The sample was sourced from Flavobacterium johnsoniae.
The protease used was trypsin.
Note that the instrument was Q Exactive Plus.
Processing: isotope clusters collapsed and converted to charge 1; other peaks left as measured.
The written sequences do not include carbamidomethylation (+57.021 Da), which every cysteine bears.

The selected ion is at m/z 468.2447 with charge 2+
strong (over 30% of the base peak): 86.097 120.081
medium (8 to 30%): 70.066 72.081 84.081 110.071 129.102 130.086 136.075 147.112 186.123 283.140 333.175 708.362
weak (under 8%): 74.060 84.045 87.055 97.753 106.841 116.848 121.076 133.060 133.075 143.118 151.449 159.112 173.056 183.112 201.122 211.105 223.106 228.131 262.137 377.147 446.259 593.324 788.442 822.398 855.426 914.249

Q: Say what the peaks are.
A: 84.081 imm K-17, 86.097 imm L/I, 87.055 imm N, 120.081 imm F, 129.102 y1-18, 130.086 y1-17, 147.112 y1, 211.105 b2-17, 228.131 b2, 262.137 y2, 333.175 y3, 446.259 y4, 593.324 y5, 708.362 y6, 822.398 y7

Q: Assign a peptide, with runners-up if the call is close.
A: LNDFIADK
Confidence: high, 99%

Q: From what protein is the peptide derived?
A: Cytochrome c-type biogenesis protein CcsB (SAMN05444388_11031, A0A1M5SLW5), residues 359 to 366.

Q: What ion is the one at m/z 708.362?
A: The peak at m/z 708.362 belongs to y6, i.e. the last 6 residues (DFIADK), charge 1+.

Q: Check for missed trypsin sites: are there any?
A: The peptide contains none.